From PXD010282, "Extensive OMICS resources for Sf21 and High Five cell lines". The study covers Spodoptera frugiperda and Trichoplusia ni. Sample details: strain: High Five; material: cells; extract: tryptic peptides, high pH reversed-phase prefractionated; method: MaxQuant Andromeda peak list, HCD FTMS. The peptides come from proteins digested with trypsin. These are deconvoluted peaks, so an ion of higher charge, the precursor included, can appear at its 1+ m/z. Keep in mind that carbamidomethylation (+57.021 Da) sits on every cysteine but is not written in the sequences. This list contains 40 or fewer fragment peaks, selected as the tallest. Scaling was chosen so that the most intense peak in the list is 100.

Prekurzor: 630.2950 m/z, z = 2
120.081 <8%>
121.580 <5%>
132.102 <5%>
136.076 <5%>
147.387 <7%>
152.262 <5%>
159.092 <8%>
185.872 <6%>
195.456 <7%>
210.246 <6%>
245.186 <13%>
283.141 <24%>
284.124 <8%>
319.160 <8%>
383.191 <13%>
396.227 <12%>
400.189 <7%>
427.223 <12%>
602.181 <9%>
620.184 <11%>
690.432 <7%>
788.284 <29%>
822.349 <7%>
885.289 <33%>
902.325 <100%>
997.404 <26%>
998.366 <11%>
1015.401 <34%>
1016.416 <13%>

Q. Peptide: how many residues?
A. It contains 11 residues.

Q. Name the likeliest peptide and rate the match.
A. EN[Deamidated]MEDPANIIL [high, 90%]

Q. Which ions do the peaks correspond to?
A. {"y1": 132.102, "y2": 245.186, "PAN internal": 283.141, "DPA internal": 284.124, "PANI internal": 396.227, "b5-H2O": 602.181, "b5": 620.184, "b7": 788.284, "b8-NH3": 885.289, "b8": 902.325, "b9-H2O": 997.404, "b9-NH3": 998.366, "b9": 1015.401}

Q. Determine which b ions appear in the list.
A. b5, b7, b8 and b9.

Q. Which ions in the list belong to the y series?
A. y1 and y2.

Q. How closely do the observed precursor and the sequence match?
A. Theoretical m/z = 630.2948, thus error = +0.3 ppm.